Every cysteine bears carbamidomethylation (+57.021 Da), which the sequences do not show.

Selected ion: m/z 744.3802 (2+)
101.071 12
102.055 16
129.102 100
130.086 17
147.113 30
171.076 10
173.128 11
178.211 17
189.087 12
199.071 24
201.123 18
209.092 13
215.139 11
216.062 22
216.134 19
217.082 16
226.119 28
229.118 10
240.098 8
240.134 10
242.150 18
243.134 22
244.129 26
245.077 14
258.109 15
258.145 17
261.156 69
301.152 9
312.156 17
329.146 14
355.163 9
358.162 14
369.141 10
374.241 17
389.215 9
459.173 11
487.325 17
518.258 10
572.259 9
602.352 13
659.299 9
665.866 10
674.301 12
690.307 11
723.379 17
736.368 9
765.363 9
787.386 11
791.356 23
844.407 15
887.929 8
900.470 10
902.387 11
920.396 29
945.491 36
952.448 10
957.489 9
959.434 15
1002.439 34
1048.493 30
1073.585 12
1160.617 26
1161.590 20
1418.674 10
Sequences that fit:
1. [+42.0106]-DGLSKDEVDLLNK [0.99]
Chemical formula: C63H106N16O25 | Bonds covered: 9 of 12 | Neutral mass: 1486.746 Da | Stretches of unproven order: G2-L3, D6-V8
Ion assignments:
m/z 129.102: y1-H2O
m/z 261.156: y2
m/z 945.491: y8
m/z 147.113: y1
m/z 1160.617: y10
m/z 244.129: y2-NH3
m/z 487.325: y4
m/z 258.145: int(GLS)
m/z 130.086: y1-NH3
m/z 374.241: y3
m/z 102.055: immonium E
m/z 602.352: y5
m/z 1073.585: y9
m/z 459.173: int(DEVD)
m/z 240.134: int(GLS-H2O)
m/z 665.866: y12++

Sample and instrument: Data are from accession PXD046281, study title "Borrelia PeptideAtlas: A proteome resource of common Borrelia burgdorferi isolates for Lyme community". organism=Borreliella burgdorferi.